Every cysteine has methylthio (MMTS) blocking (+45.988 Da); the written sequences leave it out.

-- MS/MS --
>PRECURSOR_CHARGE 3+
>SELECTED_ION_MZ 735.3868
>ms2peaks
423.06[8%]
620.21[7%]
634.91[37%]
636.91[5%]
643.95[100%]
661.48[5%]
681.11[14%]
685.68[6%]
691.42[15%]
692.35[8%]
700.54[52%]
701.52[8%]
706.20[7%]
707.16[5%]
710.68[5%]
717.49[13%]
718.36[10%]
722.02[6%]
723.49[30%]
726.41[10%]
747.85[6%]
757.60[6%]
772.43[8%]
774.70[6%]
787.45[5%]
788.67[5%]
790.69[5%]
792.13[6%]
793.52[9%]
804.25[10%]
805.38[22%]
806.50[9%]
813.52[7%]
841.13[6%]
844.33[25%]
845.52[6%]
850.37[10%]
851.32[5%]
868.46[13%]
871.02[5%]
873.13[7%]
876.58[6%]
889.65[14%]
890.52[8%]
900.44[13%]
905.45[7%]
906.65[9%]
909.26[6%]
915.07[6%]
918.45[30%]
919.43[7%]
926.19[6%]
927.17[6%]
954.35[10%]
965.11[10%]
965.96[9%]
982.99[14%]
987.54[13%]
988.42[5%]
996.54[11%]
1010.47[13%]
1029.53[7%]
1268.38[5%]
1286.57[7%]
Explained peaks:
m/z 643.95: y11++
m/z 700.54: y12++
m/z 634.91: y11-H2O++
m/z 918.45: b8
m/z 844.33: y7
m/z 805.38: b7
m/z 691.42: y12-H2O++
m/z 681.11: b12++
m/z 900.44: b8-H2O
m/z 850.37: y15++
m/z 919.43: b8 iso1
m/z 1286.57: y11
m/z 845.52: y7 iso1
m/z 787.45: b7-H2O
Candidate: FMVQSVILPEDTPVESVWK (90%)
Modified residues: none
Chemical formula: C102H158N22O30S
Explained intensity: 46%
Precursor neutral mass: 2203.139 Da

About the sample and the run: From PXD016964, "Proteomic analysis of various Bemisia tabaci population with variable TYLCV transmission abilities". Organism: Bemisia tabaci. Recorded for this sample: material: whole adult insects; medium: cotton seedlings. For digestion, trypsin was used. Recorded on LTQ Orbitrap Velos. Expect fragment mass errors of up to 0.5 m/z.